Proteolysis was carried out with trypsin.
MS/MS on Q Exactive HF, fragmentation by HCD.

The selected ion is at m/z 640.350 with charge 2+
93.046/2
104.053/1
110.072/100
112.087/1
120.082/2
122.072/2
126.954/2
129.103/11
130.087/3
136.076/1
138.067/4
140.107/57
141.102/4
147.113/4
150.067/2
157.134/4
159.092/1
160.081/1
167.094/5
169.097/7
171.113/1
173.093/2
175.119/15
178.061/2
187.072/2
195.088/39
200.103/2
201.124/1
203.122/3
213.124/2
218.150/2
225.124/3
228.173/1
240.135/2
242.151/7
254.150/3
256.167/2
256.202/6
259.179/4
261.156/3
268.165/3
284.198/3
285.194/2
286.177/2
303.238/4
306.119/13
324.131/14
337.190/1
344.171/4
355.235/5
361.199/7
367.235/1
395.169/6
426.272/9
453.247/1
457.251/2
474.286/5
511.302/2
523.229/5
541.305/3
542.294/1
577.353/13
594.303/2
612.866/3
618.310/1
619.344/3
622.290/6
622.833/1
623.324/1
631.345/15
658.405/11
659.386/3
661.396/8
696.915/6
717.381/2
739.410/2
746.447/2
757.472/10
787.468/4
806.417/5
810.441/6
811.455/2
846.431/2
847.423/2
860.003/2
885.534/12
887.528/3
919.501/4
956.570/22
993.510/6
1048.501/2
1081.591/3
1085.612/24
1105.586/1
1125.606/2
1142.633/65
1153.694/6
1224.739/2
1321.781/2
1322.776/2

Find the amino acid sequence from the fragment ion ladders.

The precursor has m/z 640.350 and charge 2+, which gives a neutral mass of 1278.685 Da.

y ions, from the C-terminus, starting at water plus a proton (19.018):
y1 175.119: +156.101 = R
y2 361.199: +186.080 = W
y3 474.286: +113.087 = L/I
y 658.405: +184.119 = maybe A + L/I; order not shown
y 757.472: +99.067 = V
y 885.534: +128.062 = Q
y 956.570: +71.036 = A
y 1085.612: +129.042 = E
y 1142.633: +57.021 = G
Last y ion to whole peptide (MH+): 137.06 = H

For the b series, read from the N-terminus and start from a proton (1.007):
b2 195.088: +194.081 = maybe G + H; order not shown
b3 324.131: +129.043 = E
b4 395.169: +71.038 = A
b5 523.229: +128.060 = Q
b6 622.290: +99.061 = V
b 806.417: +184.127 = maybe A + L/I; order not shown
b 919.501: +113.084 = L/I
b 1105.586: +186.085 = W
Difference between MH+ less water and the last b ion: 156.10 = R

Sequence with mass gaps: HGEAQV[184.127]LWR. Any L could be I.

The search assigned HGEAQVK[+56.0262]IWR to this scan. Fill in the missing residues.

The gap of 184.127 is K[+56.0262], calculated 184.121.
Total: 1278.683 Da calculated, 1278.685 Da from the precursor.

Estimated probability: 0.90
Identified fragments: 175.119 [y1], 361.199 [y2], 474.286 [y3], 658.405 [y4], 757.472 [y5], 885.534 [y6], 956.570 [y7], 1085.612 [y8], 1142.633 [y9], 195.088 [b2], 324.131 [b3], 395.169 [b4], 523.229 [b5], 622.290 [b6], 806.417 [b7], 919.501 [b8], 1105.586 [b9], 344.171 [y2-17], 1125.606 [y9-17], 306.119 [b3-18], 167.094 [a2], 594.303 [a6], 631.345 [parent-18^2], 187.072 [internal-GE], 200.103 [internal-AQ], 256.202 [internal-VK[+56.0262]-28], 284.198 [internal-VK[+56.0262]], 110.072 [immonium H], 112.087 [immonium R-17], 159.092 [immonium W]